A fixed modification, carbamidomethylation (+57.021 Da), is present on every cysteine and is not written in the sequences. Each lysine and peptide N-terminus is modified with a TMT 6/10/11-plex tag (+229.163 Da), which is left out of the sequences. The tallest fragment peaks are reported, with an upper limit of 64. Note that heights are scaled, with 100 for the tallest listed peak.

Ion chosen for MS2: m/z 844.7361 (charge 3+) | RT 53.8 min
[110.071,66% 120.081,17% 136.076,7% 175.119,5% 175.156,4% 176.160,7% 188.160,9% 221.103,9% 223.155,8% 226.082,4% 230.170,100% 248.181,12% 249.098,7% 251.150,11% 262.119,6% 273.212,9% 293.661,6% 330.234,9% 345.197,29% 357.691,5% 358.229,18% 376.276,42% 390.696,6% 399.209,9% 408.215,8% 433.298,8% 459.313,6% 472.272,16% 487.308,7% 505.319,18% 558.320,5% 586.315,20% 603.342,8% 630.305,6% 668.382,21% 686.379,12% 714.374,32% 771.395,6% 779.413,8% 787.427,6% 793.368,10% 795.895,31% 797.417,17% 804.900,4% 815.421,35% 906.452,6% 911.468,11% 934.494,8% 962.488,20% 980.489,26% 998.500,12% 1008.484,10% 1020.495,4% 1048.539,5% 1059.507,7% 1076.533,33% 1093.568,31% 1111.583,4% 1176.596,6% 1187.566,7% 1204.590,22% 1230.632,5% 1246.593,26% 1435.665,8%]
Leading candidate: QNNQTFNQHIS(ph)NEYEK
Estimated confidence: 99%
Modified residues: phosphorylation on S11
Calculated monoisotopic mass: 2531.1848 Da
Mass error: +0.7 ppm
Explained intensity: 68%
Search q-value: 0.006
From protein: H(+)-exporting diphosphatase (PF3D7_1235200, Q8I570)
Residues: 213-228
Taxon: Plasmodium falciparum
Peptide ends: one end was not made by the enzyme
Fragment assignments: 230.170 cleaved tag; 110.071 imm. H; 376.276 y1; 815.421 b5; 1076.533 b7; 714.374 b4; 1093.568 y7-H3PO4; 980.489 y6-H3PO4; 1204.590 b8; 668.382 y3; 586.315 b3; 962.488 b6; 358.229 b1; 505.319 y2; 120.081 imm. F; 472.272 b2; 686.379 a4; 251.150 internal HI; 911.468 y5; 330.234 a1; 223.155 internal HI-CO; 934.494 a6; 779.413 y4-H2O; 1187.566 b8-NH3; 1059.507 b7-NH3; 487.308 y2-H2O; 136.076 imm. Y; 787.427 a5; 1176.596 a8; 262.119 internal FN; 1048.539 a7; 558.320 a3; 1230.632 y8-H3PO4

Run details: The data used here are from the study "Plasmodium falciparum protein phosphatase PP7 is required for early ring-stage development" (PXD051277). This one is from Plasmodium falciparum 3D7. Conditions of this sample: strain: 3D7 DiCre PP7-HA:loxP; material: schizonts (saponin-lysed parasite pellet); medium: RPMI 1640 with Albumax II in human erythrocytes; extract: SMOAC phosphopeptide enrichment, basic reversed-phase fractionation; tmt channels: vehicle (DMSO) vs rapamycin-induced PP7 disruption, 5 each; fraction: fraction 4. Proteins were digested with trypsin. Run on Orbitrap Eclipse, fragmented with HCD.